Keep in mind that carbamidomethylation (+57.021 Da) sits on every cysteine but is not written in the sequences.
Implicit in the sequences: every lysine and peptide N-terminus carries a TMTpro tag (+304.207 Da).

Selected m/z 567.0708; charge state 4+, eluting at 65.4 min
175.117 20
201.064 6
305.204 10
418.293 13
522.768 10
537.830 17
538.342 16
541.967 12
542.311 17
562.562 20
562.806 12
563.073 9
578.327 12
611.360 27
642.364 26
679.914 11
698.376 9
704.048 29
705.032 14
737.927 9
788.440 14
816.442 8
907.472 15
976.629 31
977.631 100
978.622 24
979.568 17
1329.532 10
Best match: ICLTDHFKPLWAR [99%]
Monoisotopic mass: 2264.2749 Da
Error: -9.2 ppm
Share of listed intensity explained: 35%
Backbone bonds with an ion: 7 of 12
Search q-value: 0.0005
Observed mass: 2264.254 Da
Stretches of unproven order: L3-D5, P9-A12
Explained peaks: 175.117: y1; 418.293: b1; 522.768: b6^2+; 537.830: y6^2+; 541.967: b8^3+; 562.562: parent-H2O^4+; 562.806: parent-NH3^4+; 578.327: b2; 611.360: y7^2+; 642.364: y5; 907.472: b5

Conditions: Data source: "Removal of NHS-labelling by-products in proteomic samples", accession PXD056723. The study's record names Homo sapiens and Bos taurus. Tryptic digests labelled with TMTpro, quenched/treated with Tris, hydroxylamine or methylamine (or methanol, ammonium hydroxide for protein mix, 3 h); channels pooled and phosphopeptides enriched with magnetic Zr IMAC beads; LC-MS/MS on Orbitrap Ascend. Enzymatic digestion was performed using trypsin. The instrument in this experiment was Orbitrap Ascend; ions were fragmented by HCD.